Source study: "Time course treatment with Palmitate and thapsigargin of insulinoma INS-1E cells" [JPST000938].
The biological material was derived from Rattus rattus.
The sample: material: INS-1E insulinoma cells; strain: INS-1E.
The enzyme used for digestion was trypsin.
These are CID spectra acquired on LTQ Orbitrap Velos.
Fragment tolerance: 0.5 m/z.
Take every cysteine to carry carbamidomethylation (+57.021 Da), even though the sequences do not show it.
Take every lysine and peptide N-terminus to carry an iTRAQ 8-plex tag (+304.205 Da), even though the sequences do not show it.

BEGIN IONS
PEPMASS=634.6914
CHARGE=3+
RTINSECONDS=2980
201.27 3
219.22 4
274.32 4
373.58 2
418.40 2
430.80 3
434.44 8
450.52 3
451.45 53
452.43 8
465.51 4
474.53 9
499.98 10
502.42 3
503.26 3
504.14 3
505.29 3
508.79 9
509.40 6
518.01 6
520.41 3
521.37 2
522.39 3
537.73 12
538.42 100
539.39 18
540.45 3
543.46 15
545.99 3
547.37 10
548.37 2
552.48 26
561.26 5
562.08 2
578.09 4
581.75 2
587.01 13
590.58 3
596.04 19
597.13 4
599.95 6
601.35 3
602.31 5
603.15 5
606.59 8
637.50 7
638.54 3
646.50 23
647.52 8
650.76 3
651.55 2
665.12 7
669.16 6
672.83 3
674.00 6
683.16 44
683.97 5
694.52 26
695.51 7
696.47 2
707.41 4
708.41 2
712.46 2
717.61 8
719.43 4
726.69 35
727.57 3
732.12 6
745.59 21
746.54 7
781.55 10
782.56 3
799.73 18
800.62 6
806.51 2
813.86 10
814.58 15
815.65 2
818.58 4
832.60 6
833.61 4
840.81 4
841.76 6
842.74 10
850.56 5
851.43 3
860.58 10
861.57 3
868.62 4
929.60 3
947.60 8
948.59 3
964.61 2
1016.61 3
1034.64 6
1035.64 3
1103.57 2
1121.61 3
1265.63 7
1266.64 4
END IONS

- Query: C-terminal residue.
  Lysine, symbol K.

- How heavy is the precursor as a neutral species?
  1901.052 Da; that is (m/z − 1.00728) times 3.

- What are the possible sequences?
  ELVVDSSSSGVSK
Confidence: 0.99

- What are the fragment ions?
  434.44 -> b1 or y1-NH3; 451.45 -> y1; 452.43 -> y1 iso1; 474.53 -> b6^2; 508.79 -> b7-H2O^2; 520.41 -> y2-H2O; 538.42 -> y2; 539.39 -> y2 iso1; 547.37 -> b2; 548.37 -> b2 iso1; 552.48 -> b8-H2O^2; 596.04 -> b9-H2O^2; 637.50 -> y3; 638.54 -> y3 iso1; 646.50 -> b3; 647.52 -> b3 iso1; 683.16 -> b11^2; 694.52 -> y4; 695.51 -> y4 iso1; 717.61 -> a4 or b12-H2O^2; 726.69 -> b12^2; 745.59 -> b4; 746.54 -> b4 iso1; 781.55 -> y5; 782.56 -> y5 iso1; 860.58 -> b5; 861.57 -> b5 iso1; 868.62 -> y6; 929.60 -> b6-H2O; 947.60 -> b6; 948.59 -> b6 iso1; 1016.61 -> b7-H2O; 1034.64 -> b7; 1035.64 -> b7 iso1; 1121.61 -> b8